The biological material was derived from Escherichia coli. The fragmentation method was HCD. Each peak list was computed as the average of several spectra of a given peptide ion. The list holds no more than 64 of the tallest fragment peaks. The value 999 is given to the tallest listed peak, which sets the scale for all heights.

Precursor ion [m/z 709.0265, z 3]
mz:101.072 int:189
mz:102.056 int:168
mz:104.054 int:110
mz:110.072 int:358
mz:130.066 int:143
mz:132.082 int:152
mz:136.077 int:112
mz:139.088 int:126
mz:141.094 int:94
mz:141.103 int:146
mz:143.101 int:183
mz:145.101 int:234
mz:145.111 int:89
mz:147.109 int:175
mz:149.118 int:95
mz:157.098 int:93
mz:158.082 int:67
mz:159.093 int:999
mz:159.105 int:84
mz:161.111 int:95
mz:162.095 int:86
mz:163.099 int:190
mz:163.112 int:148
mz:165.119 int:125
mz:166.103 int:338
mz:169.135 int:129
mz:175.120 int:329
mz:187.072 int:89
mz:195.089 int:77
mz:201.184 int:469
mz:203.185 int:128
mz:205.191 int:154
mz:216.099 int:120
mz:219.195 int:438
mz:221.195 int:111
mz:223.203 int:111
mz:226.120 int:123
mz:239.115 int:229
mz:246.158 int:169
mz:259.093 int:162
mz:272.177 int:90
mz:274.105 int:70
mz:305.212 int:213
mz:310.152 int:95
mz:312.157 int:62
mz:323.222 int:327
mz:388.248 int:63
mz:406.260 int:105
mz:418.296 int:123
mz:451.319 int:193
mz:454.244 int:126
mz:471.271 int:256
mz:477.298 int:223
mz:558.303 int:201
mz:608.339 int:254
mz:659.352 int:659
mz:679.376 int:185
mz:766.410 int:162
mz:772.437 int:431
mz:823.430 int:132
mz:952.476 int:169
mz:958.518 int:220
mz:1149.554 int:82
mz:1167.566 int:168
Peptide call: (itraq8)-TAMASGESQWITSPQAR
Probability: 0.99
Close rivals: none
Elemental formula: C83[13C]7H145N26[15N]O30S; Monoisotopic mass: 2124.0577 Da; Intensity explained: 49%; Bond coverage: 14 of 16; Protein match: Riboflavin biosynthesis protein RibD (ribD, P25539); Organism: Escherichia coli
Fragment annotation:
y1 +R	175.120
y2 +A	246.158
y4 +PQ	471.271
y5 +S	558.303
y6 +T	659.352
y7 +I	772.437
y8 +W	958.518
b1 +(itraq8)-T	406.260
b2 +A	477.298
b3 +M	608.339
b4 +A	679.376
b5 +S	766.410
b6 +G	823.430
b7 +E	952.476
b9 +SQ	1167.566
y4-NH3	454.244
b9-H2O	1149.554
int(GE)	187.072
int(SQ)	216.099
int(PQ)	226.120
int(SGE)	274.105
imm. Q	101.072
imm. E	102.056
imm. M	104.054
imm. W	159.093
intact tag	305.212